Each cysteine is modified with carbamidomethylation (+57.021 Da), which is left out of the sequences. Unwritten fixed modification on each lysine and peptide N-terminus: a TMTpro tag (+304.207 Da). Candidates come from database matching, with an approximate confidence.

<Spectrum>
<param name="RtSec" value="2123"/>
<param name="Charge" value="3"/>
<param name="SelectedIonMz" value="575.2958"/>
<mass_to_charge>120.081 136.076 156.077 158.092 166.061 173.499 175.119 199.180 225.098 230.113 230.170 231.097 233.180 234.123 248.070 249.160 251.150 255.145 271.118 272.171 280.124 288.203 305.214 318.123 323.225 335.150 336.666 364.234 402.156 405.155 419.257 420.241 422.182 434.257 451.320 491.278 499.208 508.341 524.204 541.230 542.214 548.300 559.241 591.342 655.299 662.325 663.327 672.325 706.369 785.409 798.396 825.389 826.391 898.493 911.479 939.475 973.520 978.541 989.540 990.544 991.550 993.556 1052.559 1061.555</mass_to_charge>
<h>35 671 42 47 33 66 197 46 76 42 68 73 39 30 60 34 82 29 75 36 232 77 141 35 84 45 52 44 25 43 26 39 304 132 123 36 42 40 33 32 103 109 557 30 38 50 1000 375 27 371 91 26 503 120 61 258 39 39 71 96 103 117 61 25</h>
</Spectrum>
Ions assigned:
ion	m/z
y1 +R	175.119
y2 +C	335.150
y3 +S	422.182
y4 +H	559.241
y4++	280.124
y5 +I	672.325
y5++	336.666
y6 +L	785.409
y7 +L	898.493
y8 +Y	1061.555
b1 +E	434.257
b2 +N	548.300
b3 +D	663.327
b4 +Y	826.391
b5 +L	939.475
b6 +L	1052.559
y1-NH3	158.092
y2-NH3	318.123
y3-NH3	405.155
y4-H2O	541.230
y4-NH3	542.214
y4-H2O++	271.118
y5-NH3	655.299
a4	798.396
a5	911.479
internal HS	225.098
internal SC	248.070
internal IH	251.150
internal LIH	364.234
imm Y	136.076
cleaved tag	305.214
Putative peptide: ENDYLLIHSCR
Probability: 99%
Other possibilities: -
Elemental formula: C68[13C]7H119N19[15N]2O23S
Monoisotopic mass: 1722.8684 Da
Bonds covered: 10 of 10
Taxon: Rattus norvegicus
Measured neutral mass: 1722.866 Da

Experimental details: The sample analysed here came from Rattus norvegicus. Sample details: material: whole brain. enzyme=trypsin. Instrument used: Orbitrap Fusion. Fragmentation used: HCD.